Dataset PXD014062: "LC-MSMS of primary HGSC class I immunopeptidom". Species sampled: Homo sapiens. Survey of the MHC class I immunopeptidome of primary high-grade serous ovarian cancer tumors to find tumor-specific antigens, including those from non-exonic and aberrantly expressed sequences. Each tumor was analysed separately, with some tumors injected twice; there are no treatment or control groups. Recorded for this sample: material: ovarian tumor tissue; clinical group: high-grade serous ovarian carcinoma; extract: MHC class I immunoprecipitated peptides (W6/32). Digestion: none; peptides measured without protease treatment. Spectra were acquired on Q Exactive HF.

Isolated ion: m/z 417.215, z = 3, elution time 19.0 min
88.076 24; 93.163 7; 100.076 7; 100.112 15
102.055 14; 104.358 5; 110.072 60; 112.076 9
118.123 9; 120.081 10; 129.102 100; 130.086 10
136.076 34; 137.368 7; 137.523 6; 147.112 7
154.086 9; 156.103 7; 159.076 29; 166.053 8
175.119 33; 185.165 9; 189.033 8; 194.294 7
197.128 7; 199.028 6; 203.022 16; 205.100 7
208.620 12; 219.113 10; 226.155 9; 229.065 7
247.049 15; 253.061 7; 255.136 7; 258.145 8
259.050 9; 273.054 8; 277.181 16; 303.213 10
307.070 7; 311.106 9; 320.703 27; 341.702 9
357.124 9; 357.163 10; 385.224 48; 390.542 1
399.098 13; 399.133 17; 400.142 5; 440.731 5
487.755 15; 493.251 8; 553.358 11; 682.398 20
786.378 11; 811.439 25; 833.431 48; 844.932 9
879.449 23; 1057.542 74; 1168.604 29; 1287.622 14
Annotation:
ion	m/z
y1	175.119
y2	303.213
y4	553.358
y4(2+)	277.181
y5	682.398
y5(2+)	341.702
y6	811.439
y7(2+)	487.755
y8-CH4SO	1057.542
imm E	102.055
imm H	110.072
imm Y	136.076
Candidates, best first:
* KM[Oxidation]YEEHLKR (high, 99%)
Mods: oxidation on M2
Chemical formula: C54H88N16O16S
Calculated mass: 1248.6285 Da
Intensity explained: 31%
Bonds covered: 6 of 8
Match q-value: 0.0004
Protein match: Enhancer of rudimentary homolog (ERH, P84090)
Location: 34-42
Species: Homo sapiens
Neutral mass: 1248.623 Da